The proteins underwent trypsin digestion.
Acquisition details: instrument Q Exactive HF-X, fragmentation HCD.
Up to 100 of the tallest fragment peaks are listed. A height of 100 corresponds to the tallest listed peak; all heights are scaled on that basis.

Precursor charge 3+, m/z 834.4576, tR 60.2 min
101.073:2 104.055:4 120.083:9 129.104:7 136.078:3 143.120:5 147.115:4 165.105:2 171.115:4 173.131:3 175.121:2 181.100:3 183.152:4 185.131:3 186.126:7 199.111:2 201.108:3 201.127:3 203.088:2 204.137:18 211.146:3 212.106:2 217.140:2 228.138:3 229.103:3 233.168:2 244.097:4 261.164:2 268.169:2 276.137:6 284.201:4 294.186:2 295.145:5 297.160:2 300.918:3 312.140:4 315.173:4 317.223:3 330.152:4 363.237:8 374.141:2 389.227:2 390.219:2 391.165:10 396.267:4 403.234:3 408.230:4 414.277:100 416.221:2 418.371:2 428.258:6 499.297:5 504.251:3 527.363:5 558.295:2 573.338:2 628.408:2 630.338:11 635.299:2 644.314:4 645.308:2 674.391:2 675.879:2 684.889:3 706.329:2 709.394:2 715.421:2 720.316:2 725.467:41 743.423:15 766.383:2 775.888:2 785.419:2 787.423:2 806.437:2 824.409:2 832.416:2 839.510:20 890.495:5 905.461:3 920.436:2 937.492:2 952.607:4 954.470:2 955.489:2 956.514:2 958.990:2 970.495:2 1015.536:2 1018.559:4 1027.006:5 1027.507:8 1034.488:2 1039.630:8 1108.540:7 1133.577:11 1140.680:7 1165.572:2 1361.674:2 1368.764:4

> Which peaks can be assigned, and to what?
ion	m/z
Q immonium	101.073
M immonium	104.055
F immonium	120.083
y1-H2O	129.104
int IG-CO	143.120
y1	147.115
int IG	171.115
int SL-CO	173.131
int PT-H2O	181.100
int IP-CO	183.152
int IA	185.131
b2	186.126
int PT	199.111
int PM-CO	201.108
int SL	201.127
int AM	203.088
y2	204.137
int IP	211.146
int NP	212.106
int LN	228.138
int PM	229.103
int IF-CO	233.168
int QD	244.097
int IF	261.164
int PIG	268.169
int FQ	276.137
b3-H2O	297.160
int PMT-H2O	312.140
b3	315.173
y3	317.223
int PMT	330.152
y7²⁺	363.237
int IFQ	389.227
int FQD	391.165
y4-H2O	396.267
y4	414.277
int TSLN	416.221
b4	428.258
b5	499.297
int IFQD	504.251
y5	527.363
b10-H2O²⁺	558.295
y6	628.408
b6	630.338
int PMTSLN	644.314
y13-H2O²⁺	675.879
y13²⁺	684.889
y7	725.467
b7	743.423
b14-H2O²⁺	766.383
y15²⁺	806.437
y8	839.510
b8	890.495
y9	952.607
b9	1018.559
y10	1039.630
b10	1133.577
y11	1140.680
b12	1361.674
y13	1368.764

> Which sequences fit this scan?
GKEIAMIFQDPMTSLNPTIPIGK
Confidence: 0.99
Alternative assignments: -